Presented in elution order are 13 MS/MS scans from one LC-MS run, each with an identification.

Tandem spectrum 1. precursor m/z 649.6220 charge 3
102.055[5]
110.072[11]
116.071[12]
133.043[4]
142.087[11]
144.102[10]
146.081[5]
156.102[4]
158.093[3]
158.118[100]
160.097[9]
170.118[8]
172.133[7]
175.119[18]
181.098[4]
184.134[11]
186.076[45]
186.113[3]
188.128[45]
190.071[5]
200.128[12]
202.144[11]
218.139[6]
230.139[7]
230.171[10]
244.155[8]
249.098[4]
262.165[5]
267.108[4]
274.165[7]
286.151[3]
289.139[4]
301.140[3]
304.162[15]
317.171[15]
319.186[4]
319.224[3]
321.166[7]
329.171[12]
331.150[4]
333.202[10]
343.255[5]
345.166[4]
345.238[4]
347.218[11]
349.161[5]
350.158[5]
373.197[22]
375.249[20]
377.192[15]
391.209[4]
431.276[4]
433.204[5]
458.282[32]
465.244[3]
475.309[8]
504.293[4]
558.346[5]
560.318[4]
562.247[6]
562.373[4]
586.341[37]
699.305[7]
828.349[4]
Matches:
  [TMT6plex]-LDQPM[Oxidation]C[Carbamidomethyl]EEHEEER [confident]
PTMs: a TMT 6/10/11-plex tag on the N-terminus, oxidation on M5 and carbamidomethylation on C6; Molecular formula: C75[13C]4H124N21[15N]O31S2; Matched intensity: 25%; Species: Mus musculus; Observed mass: 1945.844 Da
Annotated peaks: 102.055: E immonium | 110.072: H immonium | 133.043: C(cam) immonium | 158.093: y1-NH3 | 175.119: y1 | 230.171: intact tag | 286.151: y2-H2O | 304.162: y2 | 343.255: b1 | 350.158: y5++ | 433.204: y3 | 458.282: b2 | 558.346: a3 | 562.247: y4 | 586.341: b3 | 699.305: y5 | 828.349: y6

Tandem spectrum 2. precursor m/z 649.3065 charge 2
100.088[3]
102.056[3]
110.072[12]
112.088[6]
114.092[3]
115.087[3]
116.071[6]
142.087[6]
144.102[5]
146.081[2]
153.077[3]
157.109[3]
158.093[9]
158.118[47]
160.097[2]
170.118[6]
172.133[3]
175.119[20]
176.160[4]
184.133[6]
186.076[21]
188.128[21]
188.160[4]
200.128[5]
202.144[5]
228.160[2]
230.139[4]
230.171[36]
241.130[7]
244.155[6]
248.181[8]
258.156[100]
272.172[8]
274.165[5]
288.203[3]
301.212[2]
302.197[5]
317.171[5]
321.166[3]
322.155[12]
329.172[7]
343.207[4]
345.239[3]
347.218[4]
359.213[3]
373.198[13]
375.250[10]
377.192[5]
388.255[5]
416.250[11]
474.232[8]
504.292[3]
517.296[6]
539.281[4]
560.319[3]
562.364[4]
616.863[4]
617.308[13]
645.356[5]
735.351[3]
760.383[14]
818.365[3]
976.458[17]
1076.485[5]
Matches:
  [TMT6plex]-WTQDTDM[Oxidation]R [confident]
PTMs: a TMT 6/10/11-plex tag on the N-terminus and oxidation on M7; Molecular formula: C51[13C]4H85N14[15N]O19S; Matched intensity: 47%; Species: Mus musculus; Observed mass: 1296.598 Da
Annotated peaks: 112.088: R-NH3 immonium | 157.109: y1-H2O | 158.093: y1-NH3 | 175.119: y1 | 230.171: intact tag | 258.156: y2-CH4SO | 322.155: y2 | 388.255: a1 | 416.250: b1 | 474.232: y4-CH4SO | 517.296: b2 | 617.308: precursor-CH4SO++ | 645.356: b3 | 760.383: b4 | 818.365: y7-CH4SO | 976.458: b6

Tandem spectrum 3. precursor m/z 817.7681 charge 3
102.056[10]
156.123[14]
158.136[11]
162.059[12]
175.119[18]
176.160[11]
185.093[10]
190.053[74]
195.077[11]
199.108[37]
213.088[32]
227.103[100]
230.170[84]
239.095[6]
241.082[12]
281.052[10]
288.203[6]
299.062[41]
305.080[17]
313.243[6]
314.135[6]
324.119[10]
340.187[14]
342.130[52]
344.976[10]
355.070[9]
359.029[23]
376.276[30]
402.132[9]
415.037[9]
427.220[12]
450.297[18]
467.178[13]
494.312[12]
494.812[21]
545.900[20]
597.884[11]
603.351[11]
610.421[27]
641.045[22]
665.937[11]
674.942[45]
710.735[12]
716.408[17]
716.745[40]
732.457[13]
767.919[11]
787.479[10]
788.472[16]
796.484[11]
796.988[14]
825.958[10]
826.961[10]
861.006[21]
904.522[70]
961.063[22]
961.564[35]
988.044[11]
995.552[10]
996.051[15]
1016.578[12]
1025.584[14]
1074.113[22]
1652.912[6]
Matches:
  [Acetyl]-M[Oxidation]DPEISEQDEEK[TMT6plex]K[TMT6plex]K[TMT6plex] [confident]
PTMs: acetylation on the N-terminus, oxidation on M1, a TMT 6/10/11-plex tag on K12, a TMT 6/10/11-plex tag on K13 and a TMT 6/10/11-plex tag on K14; Molecular formula: C96[13C]12H178N21[15N]3O37S; Matched intensity: 57%; Species: Mus musculus; Observed mass: 2450.282 Da
Annotated peaks: 102.056: E immonium | 162.059: a1 | 190.053: b1 | 230.170: intact tag | 241.082: b2-CH4SO | 305.080: b2 | 324.119: int DPE-H2O | 340.187: int PEI | 342.130: int DPE | 376.276: y1 | 402.132: b3 | 427.220: int PEIS | 467.178: b4-CH4SO | 545.900: y3++ | 610.421: y4++ | 665.937: y5-H2O++ | 674.942: y5++ | 716.408: y12+++ | 716.745: y12+++ iso1 | 732.457: y6++ | 787.479: y7-H2O++ | 796.484: y7++ | 796.988: y7++ iso1 | 861.006: y8++ | 904.522: y9++ | 961.063: y10++ | 961.564: y10++ iso1 | 1016.578: y11-H2O++ | 1025.584: y11++ | 1074.113: y12++

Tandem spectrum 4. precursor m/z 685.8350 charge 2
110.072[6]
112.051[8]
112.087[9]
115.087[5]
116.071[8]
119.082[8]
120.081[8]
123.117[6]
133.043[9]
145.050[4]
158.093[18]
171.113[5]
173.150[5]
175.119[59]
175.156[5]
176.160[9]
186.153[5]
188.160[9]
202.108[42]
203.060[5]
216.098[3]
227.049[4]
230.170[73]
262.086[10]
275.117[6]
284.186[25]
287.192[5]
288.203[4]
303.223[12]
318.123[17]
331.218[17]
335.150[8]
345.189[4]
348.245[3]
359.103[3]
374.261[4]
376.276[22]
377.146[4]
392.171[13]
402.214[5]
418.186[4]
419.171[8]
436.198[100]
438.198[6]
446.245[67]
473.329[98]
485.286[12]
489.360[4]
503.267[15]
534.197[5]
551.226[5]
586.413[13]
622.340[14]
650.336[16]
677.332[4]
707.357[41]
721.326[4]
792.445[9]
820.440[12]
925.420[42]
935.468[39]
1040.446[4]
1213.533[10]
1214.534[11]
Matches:
  [TMT6plex]-TDGFGIDTC[Carbamidomethyl]R [confident]
PTMs: a TMT 6/10/11-plex tag on the N-terminus and carbamidomethylation on C9; Molecular formula: C54[13C]4H92N15[15N]O20S; Matched intensity: 62%; Species: Mus musculus; Observed mass: 1369.655 Da
Annotated peaks: 112.087: R-NH3 immonium | 120.081: F immonium | 133.043: C(cam) immonium | 158.093: y1-NH3 | 171.113: int GI | 175.119: y1 | 230.170: intact tag | 262.086: int TC[Carbamidomethyl] | 303.223: a1 | 318.123: y2-NH3 | 331.218: b1 | 335.150: y2 | 377.146: int DGFG | 418.186: y3-H2O | 419.171: y3-NH3 | 436.198: y3 | 446.245: b2 | 503.267: b3 | 534.197: y4-NH3 | 551.226: y4 | 622.340: a4 | 650.336: b4 | 707.357: b5 | 721.326: y6 | 792.445: a6 | 820.440: b6 | 925.420: y8 | 935.468: b7 | 1040.446: y9

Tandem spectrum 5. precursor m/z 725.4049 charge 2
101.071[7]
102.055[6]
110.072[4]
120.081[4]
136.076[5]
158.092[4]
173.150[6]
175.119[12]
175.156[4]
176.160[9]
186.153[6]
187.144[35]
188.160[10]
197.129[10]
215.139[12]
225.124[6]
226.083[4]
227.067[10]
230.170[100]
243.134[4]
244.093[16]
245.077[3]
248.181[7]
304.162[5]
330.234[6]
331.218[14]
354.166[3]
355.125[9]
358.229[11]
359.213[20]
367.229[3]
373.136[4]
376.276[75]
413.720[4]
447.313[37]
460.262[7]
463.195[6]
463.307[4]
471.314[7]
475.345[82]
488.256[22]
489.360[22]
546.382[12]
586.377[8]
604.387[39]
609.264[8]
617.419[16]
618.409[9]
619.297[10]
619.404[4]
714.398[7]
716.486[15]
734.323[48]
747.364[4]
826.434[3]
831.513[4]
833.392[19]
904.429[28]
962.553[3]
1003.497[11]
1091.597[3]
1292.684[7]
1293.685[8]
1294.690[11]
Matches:
  [TMT6plex]-EEMDVAVAK[TMT6plex] [confident]
PTMs: a TMT 6/10/11-plex tag on the N-terminus and a TMT 6/10/11-plex tag on K9; Molecular formula: C57[13C]8H110N12[15N]2O20S; Matched intensity: 50%; Species: Mus musculus; Observed mass: 1448.795 Da
Annotated peaks: 102.055: E immonium | 230.170: intact tag | 331.218: a1 | 359.213: b1 | 376.276: y1 | 447.313: y2 | 460.262: a2 | 488.256: b2 | 546.382: y3 | 617.419: y4 | 619.297: b3 | 716.486: y5 | 734.323: b4 | 831.513: y6 | 833.392: b5 | 904.429: b6 | 962.553: y7 | 1003.497: b7 | 1091.597: y8

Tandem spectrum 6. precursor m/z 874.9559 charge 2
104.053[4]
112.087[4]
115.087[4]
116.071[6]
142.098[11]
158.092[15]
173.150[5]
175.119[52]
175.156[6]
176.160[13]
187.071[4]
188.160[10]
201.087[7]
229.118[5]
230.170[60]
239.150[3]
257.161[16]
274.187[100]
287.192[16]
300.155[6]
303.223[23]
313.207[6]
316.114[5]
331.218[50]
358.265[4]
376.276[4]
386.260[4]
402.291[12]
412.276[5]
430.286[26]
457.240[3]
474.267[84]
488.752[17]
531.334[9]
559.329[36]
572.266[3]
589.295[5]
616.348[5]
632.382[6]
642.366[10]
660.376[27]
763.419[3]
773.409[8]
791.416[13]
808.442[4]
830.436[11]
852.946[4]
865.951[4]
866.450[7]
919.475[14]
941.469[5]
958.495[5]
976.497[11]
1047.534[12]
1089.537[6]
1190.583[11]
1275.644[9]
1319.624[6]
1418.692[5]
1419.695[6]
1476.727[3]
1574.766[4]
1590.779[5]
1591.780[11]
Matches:
  [TMT6plex]-TVETMQGALDAEVR [confident]
PTMs: a TMT 6/10/11-plex tag on the N-terminus; Molecular formula: C70[13C]4H126N19[15N]O26S; Matched intensity: 83%; Species: Mus musculus; Observed mass: 1747.897 Da
Annotated peaks: 104.053: M immonium | 112.087: R-NH3 immonium | 158.092: y1-NH3 | 175.119: y1 | 187.071: int DA | 201.087: int AE | 229.118: int VE | 230.170: intact tag | 257.161: y2-NH3 | 274.187: y2 | 300.155: int ALD | 303.223: a1 | 316.114: int DAE | 331.218: b1 | 402.291: a2 | 412.276: b2-H2O | 430.286: b2 | 457.240: y4-NH3 | 474.267: y4 | 531.334: a3 | 559.329: b3 | 572.266: y5-NH3 | 589.295: y5 | 632.382: a4 | 642.366: b4-H2O | 660.376: b4 | 763.419: a5 | 773.409: y7 | 791.416: b5 | 830.436: y8 | 865.951: precursor-H2O++ | 866.450: precursor-NH3++ | 919.475: b6 | 941.469: y9-NH3 | 958.495: y9 | 976.497: b7 | 1047.534: b8 | 1089.537: y10 | 1190.583: y11 | 1275.644: b10 | 1319.624: y12 | 1418.692: y13 | 1419.695: y13 iso1

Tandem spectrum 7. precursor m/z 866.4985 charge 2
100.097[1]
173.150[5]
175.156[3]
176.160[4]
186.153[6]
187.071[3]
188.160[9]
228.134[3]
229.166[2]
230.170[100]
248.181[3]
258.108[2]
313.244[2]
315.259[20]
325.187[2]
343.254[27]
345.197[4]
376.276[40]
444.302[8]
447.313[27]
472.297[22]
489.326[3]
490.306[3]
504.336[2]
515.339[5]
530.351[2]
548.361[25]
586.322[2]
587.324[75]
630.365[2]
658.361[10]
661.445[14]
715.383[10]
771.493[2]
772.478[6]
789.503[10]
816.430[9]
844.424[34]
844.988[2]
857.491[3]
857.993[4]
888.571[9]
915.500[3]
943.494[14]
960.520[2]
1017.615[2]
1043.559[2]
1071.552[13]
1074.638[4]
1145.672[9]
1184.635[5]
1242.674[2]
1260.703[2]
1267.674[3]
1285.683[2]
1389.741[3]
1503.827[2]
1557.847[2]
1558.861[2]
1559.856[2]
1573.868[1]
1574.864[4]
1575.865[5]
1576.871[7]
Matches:
  [TMT6plex]-LEDAGEVQLTAK[TMT6plex] [confident]
PTMs: a TMT 6/10/11-plex tag on the N-terminus and a TMT 6/10/11-plex tag on K12; Molecular formula: C70[13C]8H132N16[15N]2O25; Matched intensity: 86%; Species: Mus musculus; Observed mass: 1730.982 Da
Annotated peaks: 187.071: int DA | 228.134: int VQ | 230.170: intact tag | 258.108: int AGE | 315.259: a1 | 343.254: b1 | 376.276: y1 | 444.302: a2 | 447.313: y2 | 472.297: b2 | 530.351: y3-H2O | 548.361: y3 | 587.324: b3 | 630.365: a4 | 658.361: b4 | 661.445: y4 | 715.383: b5 | 771.493: y5-H2O | 772.478: y5-NH3 | 789.503: y5 | 816.430: a6 | 844.424: b6 | 857.491: precursor-H2O++ | 857.993: precursor-H2O++ iso1 | 888.571: y6 | 915.500: a7 | 943.494: b7 | 1017.615: y7 | 1043.559: a8 | 1071.552: b8 | 1074.638: y8 | 1145.672: y9 | 1184.635: b9 | 1260.703: y10 | 1267.674: b10-H2O | 1285.683: b10 | 1389.741: y11

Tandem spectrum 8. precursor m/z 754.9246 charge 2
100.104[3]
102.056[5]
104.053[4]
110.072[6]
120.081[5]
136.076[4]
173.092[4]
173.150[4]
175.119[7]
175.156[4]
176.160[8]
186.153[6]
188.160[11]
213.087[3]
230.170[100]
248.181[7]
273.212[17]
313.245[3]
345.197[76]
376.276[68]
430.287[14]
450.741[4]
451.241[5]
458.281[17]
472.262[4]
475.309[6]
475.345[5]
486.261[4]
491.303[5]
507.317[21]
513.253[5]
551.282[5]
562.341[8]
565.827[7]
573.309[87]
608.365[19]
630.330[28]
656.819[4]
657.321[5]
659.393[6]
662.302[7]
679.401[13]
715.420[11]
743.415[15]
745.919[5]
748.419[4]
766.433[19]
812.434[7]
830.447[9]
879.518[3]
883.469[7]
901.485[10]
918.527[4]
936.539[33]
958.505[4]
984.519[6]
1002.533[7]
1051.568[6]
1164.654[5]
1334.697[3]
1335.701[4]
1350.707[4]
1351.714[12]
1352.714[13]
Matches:
  [TMT6plex]-DIDGLSATMK[TMT6plex] [confident]
PTMs: a TMT 6/10/11-plex tag on the N-terminus and a TMT 6/10/11-plex tag on K10; Molecular formula: C59[13C]8H115N13[15N]2O21S; Matched intensity: 74%; Species: Mus musculus; Observed mass: 1507.835 Da
Annotated peaks: 104.053: M immonium | 173.092: int AT | 230.170: intact tag | 345.197: b1 | 376.276: y1 | 430.287: a2 | 458.281: b2 | 507.317: y2 | 573.309: b3 | 608.365: y3 | 630.330: b4 | 679.401: y4 | 715.420: a5 | 743.415: b5 | 745.919: precursor-H2O++ | 748.419: y5-H2O | 766.433: y5 | 812.434: b6-H2O | 830.447: b6 | 879.518: y6 | 883.469: b7-H2O | 901.485: b7 | 918.527: y7-H2O | 936.539: y7 | 984.519: b8-H2O | 1002.533: b8 | 1051.568: y8 | 1164.654: y9

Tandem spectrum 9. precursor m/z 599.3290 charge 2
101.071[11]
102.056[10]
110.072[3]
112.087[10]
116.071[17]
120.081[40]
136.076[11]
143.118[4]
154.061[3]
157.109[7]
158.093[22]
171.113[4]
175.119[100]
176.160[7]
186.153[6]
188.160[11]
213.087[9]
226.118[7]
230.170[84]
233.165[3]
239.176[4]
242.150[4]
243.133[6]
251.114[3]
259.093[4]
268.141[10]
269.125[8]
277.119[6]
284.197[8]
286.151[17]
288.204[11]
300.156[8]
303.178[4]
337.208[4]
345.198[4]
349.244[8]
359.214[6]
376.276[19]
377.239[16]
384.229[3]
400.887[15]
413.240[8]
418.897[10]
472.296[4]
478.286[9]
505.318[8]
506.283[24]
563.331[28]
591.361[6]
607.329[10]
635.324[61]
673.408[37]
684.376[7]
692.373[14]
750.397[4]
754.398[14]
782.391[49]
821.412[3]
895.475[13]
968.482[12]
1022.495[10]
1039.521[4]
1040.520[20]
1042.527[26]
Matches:
  [TMT6plex]-FEEFLQR [confident]
PTMs: a TMT 6/10/11-plex tag on the N-terminus; Molecular formula: C53[13C]4H85N12[15N]O15; Matched intensity: 62%; Species: Mus musculus; Observed mass: 1196.643 Da
Annotated peaks: 101.071: Q immonium | 102.056: E immonium | 112.087: R-NH3 immonium | 120.081: F immonium | 157.109: y1-H2O | 158.093: y1-NH3 | 175.119: y1 | 230.170: intact tag | 242.150: int LQ | 259.093: int EE | 277.119: int EF | 286.151: y2-NH3 | 303.178: y2 | 349.244: a1 | 377.239: b1 | 478.286: a2 | 506.283: b2 | 563.331: y4 | 607.329: a3 | 635.324: b3 | 692.373: y5 | 754.398: a4 | 782.391: b4 | 821.412: y6 | 895.475: b5

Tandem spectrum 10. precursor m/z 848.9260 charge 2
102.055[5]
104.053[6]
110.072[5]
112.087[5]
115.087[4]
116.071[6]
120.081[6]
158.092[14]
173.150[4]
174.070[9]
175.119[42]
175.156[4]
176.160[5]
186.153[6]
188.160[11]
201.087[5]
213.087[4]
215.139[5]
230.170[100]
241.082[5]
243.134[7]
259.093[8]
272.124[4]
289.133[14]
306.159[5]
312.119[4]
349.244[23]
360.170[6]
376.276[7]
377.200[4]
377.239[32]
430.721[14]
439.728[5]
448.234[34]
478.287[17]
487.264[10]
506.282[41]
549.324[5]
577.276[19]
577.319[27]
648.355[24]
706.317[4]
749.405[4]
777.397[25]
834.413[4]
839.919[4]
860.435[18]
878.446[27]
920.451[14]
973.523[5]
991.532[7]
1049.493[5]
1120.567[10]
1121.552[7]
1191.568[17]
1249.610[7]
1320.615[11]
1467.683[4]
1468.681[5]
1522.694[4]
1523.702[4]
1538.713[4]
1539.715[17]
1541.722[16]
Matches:
  [TMT6plex]-FEAAETLEEAAMR [confident]
PTMs: a TMT 6/10/11-plex tag on the N-terminus; Molecular formula: C70[13C]4H118N17[15N]O25S; Matched intensity: 79%; Species: Mus musculus; Observed mass: 1695.837 Da
Annotated peaks: 102.055: E immonium | 104.053: M immonium | 112.087: R-NH3 immonium | 120.081: F immonium | 158.092: y1-NH3 | 175.119: y1 | 201.087: int EA | 215.139: int TL | 230.170: intact tag | 241.082: int EE-H2O | 243.134: int LE | 259.093: int EE | 272.124: int EAA | 289.133: y2-NH3 | 306.159: y2 | 349.244: a1 | 360.170: y3-NH3 | 377.200: y3 | 377.239: b1 | 448.234: y4 | 478.287: a2 | 506.282: b2 | 549.324: a3 | 577.276: y5 | 577.319: b3 | 648.355: b4 | 706.317: y6 | 749.405: a5 | 777.397: b5 | 839.919: precursor-H2O++ | 860.435: b6-H2O | 878.446: b6 | 920.451: y8 | 973.523: b7-H2O | 991.532: b7 | 1049.493: y9 | 1120.567: b8 | 1191.568: y11 | 1249.610: b9 | 1320.615: y12

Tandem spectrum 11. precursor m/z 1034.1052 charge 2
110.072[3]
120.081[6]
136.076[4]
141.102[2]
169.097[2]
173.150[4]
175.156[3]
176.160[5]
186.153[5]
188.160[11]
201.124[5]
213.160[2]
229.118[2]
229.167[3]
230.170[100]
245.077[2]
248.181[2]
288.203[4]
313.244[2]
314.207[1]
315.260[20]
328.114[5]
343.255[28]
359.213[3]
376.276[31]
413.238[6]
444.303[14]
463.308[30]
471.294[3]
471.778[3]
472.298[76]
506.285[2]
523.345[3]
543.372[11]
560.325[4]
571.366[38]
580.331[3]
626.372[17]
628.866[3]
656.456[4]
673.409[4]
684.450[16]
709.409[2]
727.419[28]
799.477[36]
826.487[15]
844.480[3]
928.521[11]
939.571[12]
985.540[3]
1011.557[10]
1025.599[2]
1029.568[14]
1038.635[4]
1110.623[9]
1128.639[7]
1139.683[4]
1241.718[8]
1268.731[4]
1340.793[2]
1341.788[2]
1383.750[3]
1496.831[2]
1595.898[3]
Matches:
  [TMT6plex]-LEVIDETVIVTYSK[TMT6plex] [confident]
PTMs: a TMT 6/10/11-plex tag on the N-terminus and a TMT 6/10/11-plex tag on K14; Molecular formula: C89[13C]8H161N17[15N]2O29; Matched intensity: 86%; Species: Mus musculus; Observed mass: 2066.196 Da
Annotated peaks: 136.076: Y immonium | 201.124: int TV | 213.160: int VI | 229.118: int EV | 230.170: intact tag | 245.077: int DE | 314.207: int TVI | 315.260: a1 | 343.255: b1 | 376.276: y1 | 444.303: a2 | 463.308: y2 | 472.298: b2 | 543.372: a3 | 571.366: b3 | 626.372: y3 | 656.456: a4 | 684.450: b4 | 709.409: y4-H2O | 727.419: y4 | 799.477: b5 | 826.487: y5 | 928.521: b6 | 939.571: y6 | 1011.557: b7-H2O | 1025.599: precursor-NH3++ | 1029.568: b7 | 1038.635: y7 | 1110.623: b8-H2O | 1128.639: b8 | 1139.683: y8 | 1241.718: b9 | 1268.731: y9 | 1340.793: b10 | 1341.788: b10 iso1 | 1383.750: y10 | 1496.831: y11 | 1595.898: y12

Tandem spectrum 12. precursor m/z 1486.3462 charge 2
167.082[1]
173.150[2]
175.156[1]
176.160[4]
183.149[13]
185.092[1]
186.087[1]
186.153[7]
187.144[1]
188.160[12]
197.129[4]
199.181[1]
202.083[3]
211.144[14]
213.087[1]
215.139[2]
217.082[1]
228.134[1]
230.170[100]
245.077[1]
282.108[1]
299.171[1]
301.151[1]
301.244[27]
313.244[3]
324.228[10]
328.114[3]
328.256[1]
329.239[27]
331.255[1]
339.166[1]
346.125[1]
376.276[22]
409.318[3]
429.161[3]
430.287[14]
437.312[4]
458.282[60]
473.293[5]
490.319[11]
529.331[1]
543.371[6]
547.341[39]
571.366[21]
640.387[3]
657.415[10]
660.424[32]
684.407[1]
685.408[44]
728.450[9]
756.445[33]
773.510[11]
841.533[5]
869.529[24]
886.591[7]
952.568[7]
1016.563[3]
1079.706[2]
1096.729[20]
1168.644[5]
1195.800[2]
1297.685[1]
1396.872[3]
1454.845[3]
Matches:
  [TMT6plex]-VELNALM[Oxidation]TDETISNVPILILGNK[TMT6plex] [confident]
PTMs: a TMT 6/10/11-plex tag on the N-terminus, oxidation on M7 and a TMT 6/10/11-plex tag on K23; Molecular formula: C126[13C]8H229N29[15N]2O41S; Matched intensity: 92%; Species: Mus musculus; Observed mass: 2970.678 Da
Annotated peaks: 183.149: int PI-CO | 186.087: int NA | 187.144: int TI-CO | 197.129: int VP | 202.083: int SN | 211.144: int PI | 215.139: int TI | 217.082: int TD | 228.134: int LN | 230.170: intact tag | 245.077: int DE | 299.171: int LNA | 301.151: int SNV | 301.244: a1 | 324.228: int PIL | 328.114: int TDE-H2O | 329.239: b1 | 346.125: int TDE | 376.276: y1 | 430.287: a2 | 437.312: int PILI | 458.282: b2 | 473.293: y2-NH3 | 490.319: y2 | 529.331: y3-H2O | 543.371: a3 | 547.341: y3 | 571.366: b3 | 657.415: a4 | 660.424: y4 | 685.408: b4 | 728.450: a5 | 756.445: b5 | 773.510: y5 | 841.533: a6 | 869.529: b6 | 886.591: y6 | 952.568: b7-CH4SO | 1016.563: b7 | 1079.706: y8-NH3 | 1096.729: y8 | 1168.644: b9-CH4SO | 1195.800: y9 | 1297.685: b10-CH4SO | 1396.872: y11

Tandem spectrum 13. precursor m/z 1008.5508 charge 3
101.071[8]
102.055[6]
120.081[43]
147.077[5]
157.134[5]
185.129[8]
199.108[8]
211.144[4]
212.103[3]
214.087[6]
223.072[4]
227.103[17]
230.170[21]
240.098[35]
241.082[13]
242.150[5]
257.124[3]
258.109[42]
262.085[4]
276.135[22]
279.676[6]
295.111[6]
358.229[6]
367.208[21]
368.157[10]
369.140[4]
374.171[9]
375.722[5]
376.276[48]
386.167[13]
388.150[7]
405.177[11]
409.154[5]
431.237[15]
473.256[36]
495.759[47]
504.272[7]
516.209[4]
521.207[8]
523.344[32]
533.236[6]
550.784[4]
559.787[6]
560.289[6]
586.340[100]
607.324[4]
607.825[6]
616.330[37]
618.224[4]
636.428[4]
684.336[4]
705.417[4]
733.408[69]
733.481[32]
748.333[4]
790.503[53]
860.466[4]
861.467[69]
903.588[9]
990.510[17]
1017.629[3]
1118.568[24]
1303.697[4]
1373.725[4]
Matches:
  [TMT6plex]-QDIFQEQLAAIPEFM[Oxidation]NLGPLFK[TMT6plex] [confident]
PTMs: a TMT 6/10/11-plex tag on the N-terminus, oxidation on M15 and a TMT 6/10/11-plex tag on K22; Molecular formula: C135[13C]8H221N29[15N]2O38S; Matched intensity: 78%; Species: Mus musculus; Observed mass: 3022.631 Da
Annotated peaks: 101.071: Q immonium | 102.055: E immonium | 120.081: F immonium | 157.134: int LA-CO | 185.129: int LA | 199.108: int PE-CO | 211.144: int IP | 227.103: int PE | 230.170: intact tag | 240.098: int QE-H2O | 242.150: int QL | 258.109: int QE | 262.085: int M[Oxidation]N | 276.135: int FQ | 295.111: int FM[Oxidation] | 358.229: b1 | 368.157: int QEQ-H2O | 374.171: int PEF | 376.276: y1 | 386.167: int QEQ | 405.177: int FQE | 409.154: int FM[Oxidation]N | 473.256: b2 | 521.207: int PEFM[Oxidation] | 523.344: y2 | 533.236: int FQEQ | 586.340: b3 | 636.428: y3 | 705.417: a4 | 733.408: b4 | 733.481: y4 | 748.333: int PEFM[Oxidation]NL | 790.503: y5 | 861.467: b5 | 903.588: y6 | 990.510: b6 | 1017.629: y7 | 1118.568: b7 | 1373.725: b10

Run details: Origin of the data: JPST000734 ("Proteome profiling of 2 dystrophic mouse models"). Sample organism: Mus musculus. Proteome profiling of tibialis anterior muscle from wild-type C57BL/6 mice and two dystrophin-deficient Duchenne muscular dystrophy models (mdx and mdx52) at three ages, with three mice per group. Each age was analysed as one TMT10 set containing all three genotypes, then fractionated by peptide isoelectric focusing. Peptides were generated by digestion with trypsin. Mass spectrometer Q Exactive, fragmentation HCD.